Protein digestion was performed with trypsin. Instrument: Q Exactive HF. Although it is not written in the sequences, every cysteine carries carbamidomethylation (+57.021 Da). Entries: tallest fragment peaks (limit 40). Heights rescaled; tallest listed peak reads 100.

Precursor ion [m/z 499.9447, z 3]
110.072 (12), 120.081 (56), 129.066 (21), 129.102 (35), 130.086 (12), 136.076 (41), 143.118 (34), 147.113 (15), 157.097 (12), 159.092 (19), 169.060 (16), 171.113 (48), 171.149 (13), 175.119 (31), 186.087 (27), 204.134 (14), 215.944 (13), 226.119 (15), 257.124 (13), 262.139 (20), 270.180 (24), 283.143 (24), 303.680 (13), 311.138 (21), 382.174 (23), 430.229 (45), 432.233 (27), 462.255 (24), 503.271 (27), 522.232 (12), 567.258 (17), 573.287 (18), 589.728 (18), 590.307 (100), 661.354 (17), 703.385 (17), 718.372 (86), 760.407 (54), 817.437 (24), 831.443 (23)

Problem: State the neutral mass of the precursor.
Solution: The neutral mass is 1496.812 Da, from (m/z − 1.00728) × 3.

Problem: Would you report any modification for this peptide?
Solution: Nope.

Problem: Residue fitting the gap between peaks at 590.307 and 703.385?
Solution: Subtraction gives 113.078, which matches the residue mass of leucine or isoleucine (L/I) (113.084).

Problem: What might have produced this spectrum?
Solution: VAVVGSGPAGLSAAWR (firm, 99%)

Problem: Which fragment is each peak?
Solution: 590.307: y5, 760.407: y7, 171.113: b2, 143.118: a2, 175.119: y1, 503.271: y4, 432.233: y3, 270.180: b3, 831.443: y8, 159.092: immonium W, 703.385: y6, 226.119: GPA internal
Likely co-fragmented peptide: GQFYAIVGAQSLDK [z=3] - 147.113: y1, 186.087: b2, 262.139: y2, 462.255: y4, 661.354: y6, 718.372: y7, 817.437: y8